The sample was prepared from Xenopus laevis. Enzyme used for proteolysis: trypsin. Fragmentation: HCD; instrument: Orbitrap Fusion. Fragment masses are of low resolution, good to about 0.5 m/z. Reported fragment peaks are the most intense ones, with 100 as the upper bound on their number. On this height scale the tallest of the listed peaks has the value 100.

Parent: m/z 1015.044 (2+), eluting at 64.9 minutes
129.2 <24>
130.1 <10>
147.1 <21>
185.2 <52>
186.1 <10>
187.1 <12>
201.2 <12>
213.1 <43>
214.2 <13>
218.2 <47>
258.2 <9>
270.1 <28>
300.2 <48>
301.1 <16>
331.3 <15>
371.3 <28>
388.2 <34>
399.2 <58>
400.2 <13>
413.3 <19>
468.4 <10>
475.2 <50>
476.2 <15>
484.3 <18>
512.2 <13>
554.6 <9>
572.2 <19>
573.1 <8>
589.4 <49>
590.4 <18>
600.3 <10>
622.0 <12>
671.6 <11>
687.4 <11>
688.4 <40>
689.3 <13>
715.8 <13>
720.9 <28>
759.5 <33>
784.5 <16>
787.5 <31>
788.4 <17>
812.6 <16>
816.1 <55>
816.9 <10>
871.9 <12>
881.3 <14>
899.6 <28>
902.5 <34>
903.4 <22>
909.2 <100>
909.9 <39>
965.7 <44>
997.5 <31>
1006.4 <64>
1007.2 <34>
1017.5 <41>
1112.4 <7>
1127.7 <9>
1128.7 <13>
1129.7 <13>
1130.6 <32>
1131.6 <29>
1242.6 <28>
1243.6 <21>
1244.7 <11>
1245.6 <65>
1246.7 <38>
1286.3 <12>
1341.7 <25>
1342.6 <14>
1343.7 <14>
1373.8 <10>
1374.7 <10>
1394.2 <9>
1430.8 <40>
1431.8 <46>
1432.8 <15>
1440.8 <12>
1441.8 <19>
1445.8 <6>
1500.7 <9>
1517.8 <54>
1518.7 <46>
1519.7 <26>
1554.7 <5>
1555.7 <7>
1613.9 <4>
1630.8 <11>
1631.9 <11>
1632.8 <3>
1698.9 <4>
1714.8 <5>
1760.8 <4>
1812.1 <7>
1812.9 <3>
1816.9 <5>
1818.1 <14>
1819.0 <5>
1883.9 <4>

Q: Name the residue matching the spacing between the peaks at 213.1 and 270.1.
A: The distance between the peaks is 57.0, which fits the residue mass of glycine (G), 57.0.

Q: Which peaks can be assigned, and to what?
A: 129.2 is y1-H2O; 147.1 is y1; 185.2 is a2; 213.1 is b2; 218.2 is y2; 270.1 is b3; 331.3 is y3; 371.3 is a4 or y4-NH3; 388.2 is y4; 399.2 is b4; 400.2 is b4 iso1; 475.2 is y5; 476.2 is y5 iso1; 484.3 is a5; 512.2 is b5; 572.2 is y6-NH3; 573.1 is y6-NH3 iso1; 589.4 is y6; 590.4 is y6 iso1; 622.0 is b12²⁺; 687.4 is y13²⁺; 688.4 is y7; 689.3 is y7 iso1; 715.8 is y14²⁺; 720.9 is b14²⁺; 759.5 is y15²⁺; 784.5 is b8; 787.5 is y8; 788.4 is y8 iso1; 816.1 is y16²⁺; 899.6 is b9; 902.5 is y9; 903.4 is y9 iso1; 909.2 is y18²⁺; 965.7 is y19²⁺; 1006.4 is prec-H2O²⁺; 1017.5 is y10; 1112.4 is y11-H2O; 1127.7 is b11; 1130.6 is y11; 1131.6 is y11 iso1; 1242.6 is b12; 1243.6 is b12 iso1; 1245.6 is y12; 1246.7 is y12 iso1; 1341.7 is b13; 1342.6 is b13 iso1; 1373.8 is y13; 1374.7 is y13 iso1; 1430.8 is y14; 1440.8 is b14; 1500.7 is y15-NH3; 1517.8 is y15; 1518.7 is y15 iso1; 1554.7 is b15; 1630.8 is y16; 1631.9 is y16 iso1; 1698.9 is b17; 1816.9 is y18

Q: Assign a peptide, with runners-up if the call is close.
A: {"VIGELSGKDLDDVVNSGLAK": "very strong, 99%"}

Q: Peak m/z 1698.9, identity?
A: The peak at m/z 1698.9 belongs to b17, i.e. the first 17 residues (VIGELSGKDLDDVVNSG), charge 1+.

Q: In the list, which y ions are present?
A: y1, y2, y3, y4, y5, y6, y7, y8, y9, y10, y11, y12, y13, y14, y15, y16, y18 and y19.

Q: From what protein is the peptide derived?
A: Large ribosomal subunit protein P2 (XELAEV_18011978mg, A0A974HXZ6), residues 66 to 85 (not unique: other genes encoding it, 1).